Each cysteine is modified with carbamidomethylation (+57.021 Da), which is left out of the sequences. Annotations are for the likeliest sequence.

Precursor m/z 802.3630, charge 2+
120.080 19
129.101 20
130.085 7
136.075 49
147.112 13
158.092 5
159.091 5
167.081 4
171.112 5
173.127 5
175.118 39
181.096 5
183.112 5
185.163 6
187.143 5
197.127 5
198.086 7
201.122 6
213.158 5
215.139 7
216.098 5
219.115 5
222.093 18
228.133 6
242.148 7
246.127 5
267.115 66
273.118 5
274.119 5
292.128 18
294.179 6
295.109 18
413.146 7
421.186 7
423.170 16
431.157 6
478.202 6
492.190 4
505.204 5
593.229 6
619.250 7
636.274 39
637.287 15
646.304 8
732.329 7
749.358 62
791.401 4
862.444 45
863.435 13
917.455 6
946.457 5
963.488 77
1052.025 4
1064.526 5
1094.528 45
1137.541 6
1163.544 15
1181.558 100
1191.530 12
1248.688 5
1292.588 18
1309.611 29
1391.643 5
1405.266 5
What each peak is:
y1 +R	175.118
y3 +MD	421.186
y5 +NT	636.274
y6 +L	749.358
y7 +L	862.444
y8 +T	963.488
y9 +M	1094.528
y10 +S	1181.558
y11 +Q	1309.611
b2 +MY	295.109
b3 +Q	423.170
y1-NH3	158.092
y2-NH3	273.118
y4-NH3	505.204
y5-NH3	619.250
y6-NH3	732.329
y8-NH3	946.457
y10-H2O	1163.544
y11-NH3	1292.588
y11-H2O(2+)	646.304
b4-H2O	492.190
a2	267.115
int TL-CO	187.143
int TL-H2O	197.127
int QS-H2O	198.086
int TL	215.139
int QS	216.098
int LN	228.133
int YQ	292.128
imm Y	136.075
Best candidate: MYQSMTLLNTMDR (confidence 99%)
Modifications: none
Calculated mass: 1602.7204 Da
Precursor error: -5.6 ppm
Observed mass: 1602.711 Da
Residues the ladder does not order: M1-Y2, N9-T10, M11-D12

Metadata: The origin of the sample is Mytilus edulis. The sample: material: digestive gland mitochondria; extract: phosphoprotein enrichment; treatment: hypoxia-reoxygenation (10 min anoxia, 15 min reoxygenation). Digestion enzyme: trypsin. The instrument used was Q Exactive.